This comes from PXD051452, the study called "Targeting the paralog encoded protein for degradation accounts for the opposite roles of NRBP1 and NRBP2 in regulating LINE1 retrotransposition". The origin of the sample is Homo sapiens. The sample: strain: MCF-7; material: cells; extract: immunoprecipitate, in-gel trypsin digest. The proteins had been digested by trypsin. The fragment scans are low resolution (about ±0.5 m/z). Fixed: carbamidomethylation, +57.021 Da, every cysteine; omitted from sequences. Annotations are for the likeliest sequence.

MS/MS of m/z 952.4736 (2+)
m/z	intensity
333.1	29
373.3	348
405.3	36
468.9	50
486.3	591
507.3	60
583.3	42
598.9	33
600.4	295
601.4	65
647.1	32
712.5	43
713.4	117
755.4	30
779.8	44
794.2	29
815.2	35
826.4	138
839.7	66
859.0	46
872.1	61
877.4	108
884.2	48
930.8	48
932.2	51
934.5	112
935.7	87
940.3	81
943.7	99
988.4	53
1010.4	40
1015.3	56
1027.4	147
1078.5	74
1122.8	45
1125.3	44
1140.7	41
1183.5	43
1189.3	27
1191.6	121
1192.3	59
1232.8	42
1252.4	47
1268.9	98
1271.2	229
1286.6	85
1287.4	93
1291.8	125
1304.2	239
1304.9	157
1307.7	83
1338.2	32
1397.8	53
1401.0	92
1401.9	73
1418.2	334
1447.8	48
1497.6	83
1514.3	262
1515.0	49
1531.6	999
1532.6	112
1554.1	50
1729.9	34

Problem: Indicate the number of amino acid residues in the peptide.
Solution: It has 16 residues.

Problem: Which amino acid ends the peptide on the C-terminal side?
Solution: Arginine, written R.

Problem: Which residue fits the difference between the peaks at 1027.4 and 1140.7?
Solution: The step is 113.3; leucine or isoleucine (L/I) has residue mass 113.1 and matches it.

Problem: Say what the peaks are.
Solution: y3+ at 373.3, y4+ at 486.3, y5+ at 600.4, y6+ at 713.4, y7+ at 826.4, y8+ at 940.3, y9+ at 1027.4, y10+ at 1140.7, y11+ at 1268.9, y12+ at 1397.8, b4+ at 507.3, b7+ at 877.4, b9+ at 1078.5, b10+ at 1191.6, b13+ at 1531.6, b15+ at 1729.9, y5-NH3+ at 583.3, y10-H2O+ at 1122.8, b11-H2O+ at 1286.6, b11-NH3+ at 1287.4, parent-H2O++ at 943.7, y5+ isotope at 601.4, b13+ isotope at 1532.6

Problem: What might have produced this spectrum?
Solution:
- DDEFEQLSNLLNLPTR	99%

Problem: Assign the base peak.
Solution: Ion: b13+. m/z: 1531.6. Corresponds to the first 13 residues (DDEFEQLSNLLNL), charge 1+.

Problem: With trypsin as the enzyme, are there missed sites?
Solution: No, none.

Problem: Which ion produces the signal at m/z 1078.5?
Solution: You are looking at b9+ at m/z 1078.5, which corresponds to the first 9 residues (DDEFEQLSN), charge 1+.

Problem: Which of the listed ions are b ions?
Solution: b4, b7, b9, b10, b13 and b15.